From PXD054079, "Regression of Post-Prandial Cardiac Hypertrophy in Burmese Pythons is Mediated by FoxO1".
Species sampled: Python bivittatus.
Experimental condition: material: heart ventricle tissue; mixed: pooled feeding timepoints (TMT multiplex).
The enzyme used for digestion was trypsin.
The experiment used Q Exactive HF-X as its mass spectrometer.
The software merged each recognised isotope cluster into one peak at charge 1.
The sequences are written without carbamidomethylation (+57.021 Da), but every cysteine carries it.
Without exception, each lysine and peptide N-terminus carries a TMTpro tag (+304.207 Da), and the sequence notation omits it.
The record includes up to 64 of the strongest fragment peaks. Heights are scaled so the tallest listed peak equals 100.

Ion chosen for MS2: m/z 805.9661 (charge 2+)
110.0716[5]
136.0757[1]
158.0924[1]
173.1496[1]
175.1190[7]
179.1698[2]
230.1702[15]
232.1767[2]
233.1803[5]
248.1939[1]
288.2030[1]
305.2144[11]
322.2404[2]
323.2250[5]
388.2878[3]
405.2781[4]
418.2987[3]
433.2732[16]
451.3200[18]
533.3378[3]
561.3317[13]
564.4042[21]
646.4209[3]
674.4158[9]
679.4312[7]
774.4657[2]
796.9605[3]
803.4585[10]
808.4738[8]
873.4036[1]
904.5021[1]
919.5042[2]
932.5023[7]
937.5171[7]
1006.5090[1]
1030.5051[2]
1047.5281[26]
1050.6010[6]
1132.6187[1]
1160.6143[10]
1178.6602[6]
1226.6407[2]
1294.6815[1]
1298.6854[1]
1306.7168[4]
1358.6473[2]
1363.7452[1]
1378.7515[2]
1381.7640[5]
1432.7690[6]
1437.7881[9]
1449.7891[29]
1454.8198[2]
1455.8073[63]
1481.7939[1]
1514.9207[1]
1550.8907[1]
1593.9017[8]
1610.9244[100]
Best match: QQLEEDLK, probability 0.99
Modifications: only the fixed ones
Molecular formula: C58[13C]14H121N13[15N]4O23
Calculated monoisotopic mass: 1609.9172 Da
Error: +0.3 ppm
Matched intensity: 60%
Backbone bonds with an ion: 7 of 7
Explained peaks: tag ion = 305.2144, a1 = 405.2781, b1 = 433.2732, y1 = 451.3200, a2 = 533.3378, b2 = 561.3317, y2 = 564.4042, a3 = 646.4209, b3 = 674.4158, y3 = 679.4312, precursor-H2O²⁺ = 796.9605, b4 = 803.4585, y4 = 808.4738, a5 = 904.5021, y5-H2O = 919.5042, b5 = 932.5023, y5 = 937.5171, b6-NH3 = 1030.5051, b6 = 1047.5281, y6 = 1050.6010, a7 = 1132.6187, b7 = 1160.6143, y7 = 1178.6602, precursor = 1610.9244